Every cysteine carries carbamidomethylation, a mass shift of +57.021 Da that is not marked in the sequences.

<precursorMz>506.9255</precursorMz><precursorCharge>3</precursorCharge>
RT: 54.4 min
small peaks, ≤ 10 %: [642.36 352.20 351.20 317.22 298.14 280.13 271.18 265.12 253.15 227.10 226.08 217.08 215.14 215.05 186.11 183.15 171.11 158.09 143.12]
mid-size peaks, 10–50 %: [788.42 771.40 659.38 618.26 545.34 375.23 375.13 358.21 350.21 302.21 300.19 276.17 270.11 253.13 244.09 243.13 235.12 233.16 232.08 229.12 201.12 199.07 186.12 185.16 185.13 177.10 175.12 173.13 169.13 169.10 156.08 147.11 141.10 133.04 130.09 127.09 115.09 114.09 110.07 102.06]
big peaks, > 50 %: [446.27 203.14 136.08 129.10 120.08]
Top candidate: ACVDTALENVASLR
Probability: 99%
Modified residues: only the fixed ones | Elemental formula: C62H107N19O23S | Calculated mass: 1517.7508 Da | Mass error: +2.6 ppm | Intensity explained: 29% | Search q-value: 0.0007 | Organism: Equus caballus | Neutral mass: 1517.755 Da
Peak labels: y1 (175.12), y3 (375.23), y4 (446.27), y5 (545.34), y6 (659.38), y7 (788.42), b2 (232.08), b6 (618.26), y1-NH3 (158.09), y2-NH3 (271.18), y3-NH3 (358.21), y6-NH3 (642.36), y7-NH3 (771.40), int CVD (375.13), imm E (102.06), imm C(cam) (133.04)

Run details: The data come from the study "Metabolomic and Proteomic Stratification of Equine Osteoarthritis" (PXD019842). The sample material stems from Equus caballus. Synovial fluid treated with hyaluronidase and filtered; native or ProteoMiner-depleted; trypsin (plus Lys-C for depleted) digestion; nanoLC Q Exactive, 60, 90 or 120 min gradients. Experimental condition: material: synovial fluid; extract: ProteoMiner depleted. enzyme=trypsin. Source instrument: Q Exactive.